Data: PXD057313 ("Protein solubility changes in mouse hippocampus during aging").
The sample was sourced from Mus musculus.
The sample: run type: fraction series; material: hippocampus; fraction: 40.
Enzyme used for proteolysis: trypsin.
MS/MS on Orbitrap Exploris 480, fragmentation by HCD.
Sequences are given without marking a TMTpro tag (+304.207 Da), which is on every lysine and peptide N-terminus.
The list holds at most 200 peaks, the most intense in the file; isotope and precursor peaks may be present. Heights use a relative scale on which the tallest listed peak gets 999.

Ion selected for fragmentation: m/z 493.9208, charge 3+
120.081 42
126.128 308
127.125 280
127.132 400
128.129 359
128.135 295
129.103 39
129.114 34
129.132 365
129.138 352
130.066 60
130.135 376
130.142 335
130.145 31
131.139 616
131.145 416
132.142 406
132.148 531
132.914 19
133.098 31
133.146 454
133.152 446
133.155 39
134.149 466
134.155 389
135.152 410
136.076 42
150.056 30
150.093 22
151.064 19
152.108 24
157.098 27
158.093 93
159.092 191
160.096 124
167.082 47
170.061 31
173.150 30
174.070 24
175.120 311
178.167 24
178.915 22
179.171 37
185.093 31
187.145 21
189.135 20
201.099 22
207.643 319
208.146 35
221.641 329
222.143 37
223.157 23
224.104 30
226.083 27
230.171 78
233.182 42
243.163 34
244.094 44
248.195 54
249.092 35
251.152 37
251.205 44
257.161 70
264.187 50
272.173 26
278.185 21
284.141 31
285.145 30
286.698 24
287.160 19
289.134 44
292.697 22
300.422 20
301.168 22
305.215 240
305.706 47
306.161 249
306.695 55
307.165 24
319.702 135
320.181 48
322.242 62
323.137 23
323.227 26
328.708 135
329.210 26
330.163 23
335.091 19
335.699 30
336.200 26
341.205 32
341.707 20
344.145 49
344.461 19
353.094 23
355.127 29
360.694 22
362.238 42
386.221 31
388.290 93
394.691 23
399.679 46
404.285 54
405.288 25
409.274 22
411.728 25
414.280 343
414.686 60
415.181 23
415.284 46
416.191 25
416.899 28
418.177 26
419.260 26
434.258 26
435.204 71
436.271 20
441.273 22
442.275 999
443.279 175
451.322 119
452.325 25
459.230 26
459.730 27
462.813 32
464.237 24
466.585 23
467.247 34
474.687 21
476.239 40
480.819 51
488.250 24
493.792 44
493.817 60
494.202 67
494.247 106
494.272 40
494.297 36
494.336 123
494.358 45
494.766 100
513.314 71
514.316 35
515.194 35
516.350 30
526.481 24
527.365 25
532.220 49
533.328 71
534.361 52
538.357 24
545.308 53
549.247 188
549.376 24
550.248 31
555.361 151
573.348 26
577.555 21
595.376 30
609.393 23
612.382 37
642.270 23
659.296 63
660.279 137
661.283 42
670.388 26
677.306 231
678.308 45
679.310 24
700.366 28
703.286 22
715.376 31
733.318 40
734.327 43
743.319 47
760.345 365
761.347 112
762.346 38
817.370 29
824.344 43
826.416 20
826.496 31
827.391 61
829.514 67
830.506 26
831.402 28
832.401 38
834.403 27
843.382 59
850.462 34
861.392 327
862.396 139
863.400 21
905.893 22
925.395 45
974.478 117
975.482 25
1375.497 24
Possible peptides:
  HLTM(ox)QNEMR [99%]
Modified residues: oxidation on M4
Elemental formula: C54[13C]7H103N17[15N]2O19S2
Theoretical neutral mass: 1478.7295 Da
Error: +7.5 ppm
Backbone bonds with an ion: 8 of 8
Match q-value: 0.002
Precursor neutral mass: 1478.741 Da
Order not fixed by the main ion series: none
Marked peaks:
  442.275 b1
  131.139 reporter ion
  132.148 reporter ion
  134.149 reporter ion
  133.146 reporter ion
  133.152 reporter ion
  131.145 reporter ion
  135.152 reporter ion
  132.142 reporter ion
  127.132 reporter ion
  134.155 reporter ion
  130.135 reporter ion
  129.132 reporter ion
  760.345 y6-64
  128.129 reporter ion
  129.138 reporter ion
  414.280 a1
  130.142 reporter ion
  221.641 b1^2
  861.392 y7-64
  175.120 y1
  126.128 reporter ion
  128.135 reporter ion
  127.125 reporter ion
  306.161 y2
  305.215 tag ion
  677.306 y5
  549.247 y4
  443.279 b1 M+1
  555.361 b2
  862.396 y7-64 M+1
  660.279 y5-17
  319.702 b3-18^2
  328.708 b3^2
  974.478 y8-64
  761.347 y6-64 M+1
  158.093 y1-17
  435.204 y3
  659.296 y5-18
  532.220 y4-17
  415.284 a1 M+1
  678.308 y5 M+1
  925.395 y7
  289.134 y2-17
  244.094 internal NE
  824.344 y6
  661.283 y5-17 M+1
  133.155 reporter ion
  762.346 y6-64 M+2
  222.143 b1^2 M+1
  249.092 internal TM(ox)
  129.114 imm R
  130.145 reporter ion
  550.248 y4 M+1
  226.083 internal NE-18
  329.210 b3^2 M+1
  418.177 y3-17
  975.482 y8-64 M+1
  527.365 a2
  679.310 y5 M+2
  307.165 y2 M+1
  278.185 b2^2
  863.400 y7-64 M+2